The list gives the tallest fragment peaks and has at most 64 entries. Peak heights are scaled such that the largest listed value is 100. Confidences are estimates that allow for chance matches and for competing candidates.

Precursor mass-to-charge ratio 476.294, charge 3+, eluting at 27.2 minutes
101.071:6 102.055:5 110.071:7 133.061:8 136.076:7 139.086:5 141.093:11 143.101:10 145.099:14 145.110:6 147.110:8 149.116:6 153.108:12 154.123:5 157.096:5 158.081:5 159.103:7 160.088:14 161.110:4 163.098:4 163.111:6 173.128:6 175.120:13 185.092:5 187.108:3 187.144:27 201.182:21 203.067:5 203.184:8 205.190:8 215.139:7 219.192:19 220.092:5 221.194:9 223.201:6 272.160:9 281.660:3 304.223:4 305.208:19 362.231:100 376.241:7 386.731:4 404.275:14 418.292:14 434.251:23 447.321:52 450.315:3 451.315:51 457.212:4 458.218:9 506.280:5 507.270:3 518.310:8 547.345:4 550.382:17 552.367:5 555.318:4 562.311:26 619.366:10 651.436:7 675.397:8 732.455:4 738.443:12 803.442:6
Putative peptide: (+304.21)-EQLTTVK(+304.21) - 0.99
PTMs: an iTRAQ 8-plex tag on the N-terminus and an iTRAQ 8-plex tag on K7 | Chemical formula: C49[13C]14H111N15[15N]2O19 | Theoretical neutral mass: 1425.8653 Da | Cleavages seen: 6 of 6 | Measured neutral mass: 1425.860 Da
Fragment ions: 451.315 -> y1 | 550.382 -> y2 | 651.436 -> y3 | 434.251 -> b1 | 562.311 -> b2 | 675.397 -> b3 | 101.071 -> immonium Q | 102.055 -> immonium E | 305.208 -> intact tag

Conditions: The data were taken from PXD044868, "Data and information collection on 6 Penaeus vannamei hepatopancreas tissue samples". The origin of the sample is Penaeus vannamei. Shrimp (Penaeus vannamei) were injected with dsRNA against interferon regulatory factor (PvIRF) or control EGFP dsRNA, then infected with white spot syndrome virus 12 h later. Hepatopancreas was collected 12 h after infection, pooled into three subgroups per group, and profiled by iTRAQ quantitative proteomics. Recorded for this sample: material: hepatopancreas; treatment: white spot syndrome virus infection; time: 12 h post infection. The proteins were cleaved with trypsin. Spectrometer: Q Exactive HF.